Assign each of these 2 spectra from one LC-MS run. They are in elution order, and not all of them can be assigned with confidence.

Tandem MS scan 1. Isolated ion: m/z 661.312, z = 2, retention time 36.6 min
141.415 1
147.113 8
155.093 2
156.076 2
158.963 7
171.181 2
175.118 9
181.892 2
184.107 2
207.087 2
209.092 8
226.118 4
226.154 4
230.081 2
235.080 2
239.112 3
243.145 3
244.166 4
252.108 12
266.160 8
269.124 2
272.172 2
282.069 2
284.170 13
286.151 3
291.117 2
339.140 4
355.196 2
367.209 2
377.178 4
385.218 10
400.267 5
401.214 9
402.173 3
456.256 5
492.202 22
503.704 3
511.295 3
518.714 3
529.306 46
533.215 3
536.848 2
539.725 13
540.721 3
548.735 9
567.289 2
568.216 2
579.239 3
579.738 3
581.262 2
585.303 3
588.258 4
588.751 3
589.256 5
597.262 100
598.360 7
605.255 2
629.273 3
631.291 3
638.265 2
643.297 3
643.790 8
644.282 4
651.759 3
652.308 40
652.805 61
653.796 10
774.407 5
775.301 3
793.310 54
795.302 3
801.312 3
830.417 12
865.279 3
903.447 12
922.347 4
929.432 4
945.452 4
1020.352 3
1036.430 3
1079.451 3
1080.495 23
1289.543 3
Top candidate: KPEDWDERPK with a sodium ion in place of a proton (+21.982 Da) (unlocalised), highly likely
Peak identities: 147.113: y1; 244.166: y2; 400.267: y3; 529.306: y4; 830.417: y6; 945.452: y7; 548.735: y8(2+); 597.262: y9(2+); 226.154: b2; 377.178: b3; 492.202: b4; 793.310: b6; 922.347: b7; 539.725: b8(2+); 588.258: b9(2+); 511.295: y4-H2O; 1079.451: y8-NH3; 588.751: y9-NH3(2+); 775.301: b6-H2O; 579.738: b9-NH3(2+); 652.308: parent-H2O(2+); 652.805: parent-NH3(2+); 286.151: internal-ER

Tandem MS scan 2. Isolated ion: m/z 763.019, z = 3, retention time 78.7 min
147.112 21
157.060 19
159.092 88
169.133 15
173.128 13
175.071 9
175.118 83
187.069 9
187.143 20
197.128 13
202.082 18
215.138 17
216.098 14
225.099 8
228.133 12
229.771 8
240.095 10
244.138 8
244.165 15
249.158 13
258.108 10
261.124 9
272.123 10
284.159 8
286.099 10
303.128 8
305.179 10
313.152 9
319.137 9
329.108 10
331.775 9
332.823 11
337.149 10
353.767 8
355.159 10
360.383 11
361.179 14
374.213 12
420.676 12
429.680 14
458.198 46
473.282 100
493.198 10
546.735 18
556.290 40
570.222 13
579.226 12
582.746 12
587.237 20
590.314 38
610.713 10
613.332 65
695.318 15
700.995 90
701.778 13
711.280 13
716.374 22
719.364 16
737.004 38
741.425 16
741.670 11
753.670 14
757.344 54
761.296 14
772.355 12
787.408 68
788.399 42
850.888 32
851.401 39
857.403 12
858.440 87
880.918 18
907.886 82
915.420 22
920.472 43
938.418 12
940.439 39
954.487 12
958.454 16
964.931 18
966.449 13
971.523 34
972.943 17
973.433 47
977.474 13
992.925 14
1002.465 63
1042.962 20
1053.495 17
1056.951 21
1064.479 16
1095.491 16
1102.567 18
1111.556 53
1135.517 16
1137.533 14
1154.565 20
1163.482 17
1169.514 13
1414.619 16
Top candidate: not identified

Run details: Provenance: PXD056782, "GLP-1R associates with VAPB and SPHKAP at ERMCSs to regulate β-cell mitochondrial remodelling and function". The sample is from Rattus norvegicus. Digested with trypsin. MS2 spectra: HCD, acquired on Q Exactive.